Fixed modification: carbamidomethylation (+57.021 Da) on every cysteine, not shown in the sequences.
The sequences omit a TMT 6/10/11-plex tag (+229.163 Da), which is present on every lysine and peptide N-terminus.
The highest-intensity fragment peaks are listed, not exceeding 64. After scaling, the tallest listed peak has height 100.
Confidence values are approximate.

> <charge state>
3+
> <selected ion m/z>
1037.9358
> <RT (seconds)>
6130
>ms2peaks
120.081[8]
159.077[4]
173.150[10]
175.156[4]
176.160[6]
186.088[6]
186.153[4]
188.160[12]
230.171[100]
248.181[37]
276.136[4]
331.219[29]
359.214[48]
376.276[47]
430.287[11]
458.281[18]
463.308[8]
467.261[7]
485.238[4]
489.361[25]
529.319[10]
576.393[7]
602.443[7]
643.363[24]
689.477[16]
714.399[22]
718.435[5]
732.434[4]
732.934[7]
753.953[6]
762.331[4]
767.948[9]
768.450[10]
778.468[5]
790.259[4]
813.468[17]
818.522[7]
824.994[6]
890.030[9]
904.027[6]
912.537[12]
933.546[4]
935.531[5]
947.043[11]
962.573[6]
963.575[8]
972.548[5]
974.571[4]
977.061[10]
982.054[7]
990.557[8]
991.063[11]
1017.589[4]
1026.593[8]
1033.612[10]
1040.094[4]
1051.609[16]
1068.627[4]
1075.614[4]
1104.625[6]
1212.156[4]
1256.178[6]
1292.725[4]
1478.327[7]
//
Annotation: 230.17 = cleaved tag, 359.21 = b(1), 376.28 = y(1), 331.22 = a(1), 489.36 = y(2), 643.36 = b(4), 714.40 = b(5), 458.28 = b(2), 813.47 = b(6), 689.48 = y(4), 1051.61 = b(8)-NH3, 912.54 = b(7), 430.29 = a(2), 991.06 = b(18)(2+)+i, 947.04 = b(17)(2+), 768.45 = b(13)(2+)+i, 529.32 = b(3), 1033.61 = y(8), 767.95 = b(13)(2+), 990.56 = b(18)(2+), 602.44 = y(3), 732.93 = b(12)(2+)+i, 982.05 = b(18)-NH3(2+), 818.52 = y(5), 467.26 = int. PLGQA, 186.09 = int. AN, 962.57 = y(7), 159.08 = int. GT, 732.43 = b(12)(2+), 1075.61 = b(20)(2+), 1212.16 = b(23)(2+), 1040.09 = b(19)(2+)
What it could be:
1. EVANAVVRPLGQALGTSSVAGSESLLK, probability 99%
Molecular formula: C130[13C]8H237N35[15N]2O43
Calculated monoisotopic mass: 3110.7705 Da
Matched intensity: 70%
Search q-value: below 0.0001
Protein: Ral GTPase-activating protein subunit beta (Ralgapb, Q8BQZ4)
Position in protein: 32-58
Observed mass: 3110.786 Da
Stretches of unproven order: R8-Q12, L14-S17, G21-S22

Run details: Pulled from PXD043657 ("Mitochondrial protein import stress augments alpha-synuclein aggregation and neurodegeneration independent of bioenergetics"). The sample under study is from Mus musculus. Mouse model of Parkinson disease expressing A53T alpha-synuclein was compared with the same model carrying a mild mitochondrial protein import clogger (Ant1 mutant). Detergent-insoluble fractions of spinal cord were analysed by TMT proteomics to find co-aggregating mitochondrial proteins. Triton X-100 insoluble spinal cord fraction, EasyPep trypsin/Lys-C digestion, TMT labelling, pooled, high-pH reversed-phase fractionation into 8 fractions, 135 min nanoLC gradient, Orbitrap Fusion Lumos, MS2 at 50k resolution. Sample conditions: material: spinal cord, Triton X-100 insoluble fraction; extract: 0.5% Triton X-100 insoluble fraction. The digestion used trypsin. Note that the instrument was Orbitrap Fusion Lumos.